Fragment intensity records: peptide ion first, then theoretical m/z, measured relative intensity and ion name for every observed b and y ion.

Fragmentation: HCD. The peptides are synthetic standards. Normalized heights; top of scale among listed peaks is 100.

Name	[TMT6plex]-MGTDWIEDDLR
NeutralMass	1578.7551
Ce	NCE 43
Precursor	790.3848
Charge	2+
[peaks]
175.119[40] "y1+"
288.203[100] "y2+"
361.211[9] "b1+"
403.230[13] "y3+"
418.232[5] "b2+"
518.257[3] "y4+"
519.280[4] "b3+"
634.307[48] "b4+"
647.299[2] "y5+"
760.384[2] "y6+"
820.386[11] "b5+"
933.470[2] "b6+"
946.463[8] "y7+"
1062.513[1] "b7+"
1177.540[1] "b8+"
1292.567[1] "b9+"

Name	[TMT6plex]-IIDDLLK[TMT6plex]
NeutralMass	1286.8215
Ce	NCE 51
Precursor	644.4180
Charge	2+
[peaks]
343.254[89] "b1+"
376.276[48] "y1+"
456.338[17] "b2+"
489.360[21] "y2+"
571.365[39] "b3+"
602.444[17] "y3+"
686.392[100] "b4+"
717.471[7] "y4+"
799.476[7] "b5+"
832.498[2] "y5+"

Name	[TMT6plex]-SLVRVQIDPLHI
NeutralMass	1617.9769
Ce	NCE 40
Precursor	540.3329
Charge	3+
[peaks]
269.161[24] "y2+"
317.202[3] "b1+"
343.232[3] "b4++"
430.286[4] "b2+"
456.795[10] "b6++"
479.298[2] "y4+"
513.337[5] "b7++"
529.355[3] "b3+"
570.851[100] "b8++"
619.377[31] "b9++"
675.919[21] "b10++"
912.583[2] "b6+"
1140.694[5] "b8+"

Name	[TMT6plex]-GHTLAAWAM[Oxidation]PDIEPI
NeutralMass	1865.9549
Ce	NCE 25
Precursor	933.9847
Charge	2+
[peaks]
132.102[9] "y1+"
229.155[100] "y2+"
358.197[7] "y3+"
483.772[4] "b7++"
519.290[14] "b8++"
592.808[56] "b9++"
638.382[6] "b4+"
683.361[27] "y6+"
698.848[31] "b11++"
709.419[11] "b5+"
755.390[24] "b12++"
780.457[27] "b6+"
819.911[84] "b13++"
868.437[9] "b14++"
966.536[15] "b7+"
1037.573[23] "b8+"
1184.608[45] "b9+"
1509.772[7] "b12+"

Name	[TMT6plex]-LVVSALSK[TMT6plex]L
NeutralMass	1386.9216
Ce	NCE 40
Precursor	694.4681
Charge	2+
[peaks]
343.254[100] "b1+"
442.323[73] "b2+"
489.360[19] "y2+"
541.391[32] "b3+"
576.392[33] "y3+"
628.423[24] "b4+"
628.921[7] "b8++"
689.476[17] "y4+"
699.460[28] "b5+"
760.513[13] "y5+"
812.544[17] "b6+"
847.545[29] "y6+"
899.576[7] "b7+"
946.613[22] "y7+"
1045.682[15] "y8+"

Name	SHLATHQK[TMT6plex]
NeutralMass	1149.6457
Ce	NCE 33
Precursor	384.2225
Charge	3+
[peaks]
225.098[100] "b2+"
252.671[3] "y2++"
321.200[68] "y3++"
338.182[20] "b3+"
371.724[23] "y4++"
376.276[63] "y1+"
407.243[25] "y5++"
409.219[8] "b4+"
463.785[40] "y6++"
504.334[78] "y2+"
510.267[7] "b5+"
641.393[11] "y3+"
742.441[4] "y4+"
813.478[3] "y5+"

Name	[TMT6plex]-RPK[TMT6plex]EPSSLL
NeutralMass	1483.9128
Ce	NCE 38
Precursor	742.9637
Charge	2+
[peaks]
132.102[3] "y1+"
245.186[7] "y2+"
386.271[77] "b1+"
485.316[100] "b4++"
516.303[10] "y5+"
533.842[9] "b5++"
577.358[20] "b6++"
620.874[73] "b7++"
677.416[57] "b8++"
969.625[11] "b4+"
1099.656[41] "y8+"
1153.709[5] "b6+"
1240.741[6] "b7+"